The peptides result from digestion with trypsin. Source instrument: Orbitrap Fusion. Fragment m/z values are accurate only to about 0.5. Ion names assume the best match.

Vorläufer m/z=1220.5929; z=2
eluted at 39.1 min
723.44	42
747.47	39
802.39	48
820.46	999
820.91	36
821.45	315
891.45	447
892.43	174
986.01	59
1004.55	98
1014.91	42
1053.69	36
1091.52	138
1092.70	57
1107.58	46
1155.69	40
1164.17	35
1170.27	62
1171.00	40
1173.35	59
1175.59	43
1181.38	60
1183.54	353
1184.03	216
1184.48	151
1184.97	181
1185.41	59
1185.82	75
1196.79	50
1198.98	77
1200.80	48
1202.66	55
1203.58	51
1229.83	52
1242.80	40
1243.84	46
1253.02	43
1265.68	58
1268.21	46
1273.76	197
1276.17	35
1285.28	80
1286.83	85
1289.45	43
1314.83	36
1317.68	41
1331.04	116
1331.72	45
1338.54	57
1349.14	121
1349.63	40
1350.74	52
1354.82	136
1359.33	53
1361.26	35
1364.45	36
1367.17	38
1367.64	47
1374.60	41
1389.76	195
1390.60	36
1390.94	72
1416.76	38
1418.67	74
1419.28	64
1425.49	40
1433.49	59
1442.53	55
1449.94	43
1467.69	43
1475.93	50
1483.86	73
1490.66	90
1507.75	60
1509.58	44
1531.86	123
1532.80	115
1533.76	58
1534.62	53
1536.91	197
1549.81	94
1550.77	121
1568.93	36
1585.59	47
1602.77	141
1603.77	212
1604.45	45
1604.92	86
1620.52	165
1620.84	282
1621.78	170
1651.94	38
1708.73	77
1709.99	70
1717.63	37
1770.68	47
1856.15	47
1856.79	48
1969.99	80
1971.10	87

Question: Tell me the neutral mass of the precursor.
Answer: Result 2439.171 Da; calc: (m/z − 1.00728) × 2.

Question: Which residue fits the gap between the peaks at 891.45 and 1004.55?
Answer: The interval measures 113.10 and matches leucine or isoleucine (L/I), residue mass 113.08.

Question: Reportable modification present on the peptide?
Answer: Nope.

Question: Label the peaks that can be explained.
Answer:
ion	m/z
y7	820.46
y8	891.45
b16	1620.84
b16-NH3	1603.77
y14	1536.91
y13	1389.76
y8 isotope	892.43
b16 isotope	1621.78
b16-H2O	1602.77
y10	1091.52
b15-H2O	1531.86
y9	1004.55
b15	1549.81
y18 isotope	1971.10
y18	1969.99
y16	1708.73
b14-H2O	1418.67
y10 isotope	1092.70
y11-NH3	1202.66
y7-H2O	802.39
b13-H2O	1331.72
y6	723.44
b13	1349.63
y15	1651.94
y13 isotope	1390.60

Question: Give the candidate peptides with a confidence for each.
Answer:
1. GGNEINFGDFGIQSLAPAYVTNR (confidence 99%)

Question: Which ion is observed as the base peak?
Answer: Ion y7 is the peak at m/z 820.46: the last 7 residues (PAYVTNR), charge 1+.